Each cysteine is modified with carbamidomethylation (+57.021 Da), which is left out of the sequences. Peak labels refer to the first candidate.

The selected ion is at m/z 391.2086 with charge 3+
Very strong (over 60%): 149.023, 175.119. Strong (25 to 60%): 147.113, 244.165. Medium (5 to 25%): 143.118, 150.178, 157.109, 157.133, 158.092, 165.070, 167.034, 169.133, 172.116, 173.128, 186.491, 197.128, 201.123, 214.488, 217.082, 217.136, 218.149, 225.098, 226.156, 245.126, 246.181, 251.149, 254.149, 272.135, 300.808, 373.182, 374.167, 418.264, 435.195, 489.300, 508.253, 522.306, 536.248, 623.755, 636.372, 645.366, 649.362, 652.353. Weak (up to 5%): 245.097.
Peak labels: y1 147.113; y2 218.149; y4 418.264; y5 489.300; y6 636.372; y9++ 508.253; b2 272.135; b3 373.182; b4 536.248; y2-NH3 201.123
Best candidate: RN(+0.98)TYFASIAK 99%
Modified residues: deamidation on N2
Monoisotopic mass: 1170.6033 Da
Precursor mass error: +0.6 ppm
Measured neutral mass: 1170.604 Da

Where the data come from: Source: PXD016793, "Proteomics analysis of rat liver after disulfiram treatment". Taxonomy: Rattus norvegicus. Conditions of this sample: strain: Sprague-Dawley; material: liver; treatment: none (standard diet alone); dose: 0 mg/kg body weight; medium: standard diet; time: 12 weeks. The proteins were cleaved with trypsin. Peptides were fragmented with HCD and the spectra were recorded on Q Exactive.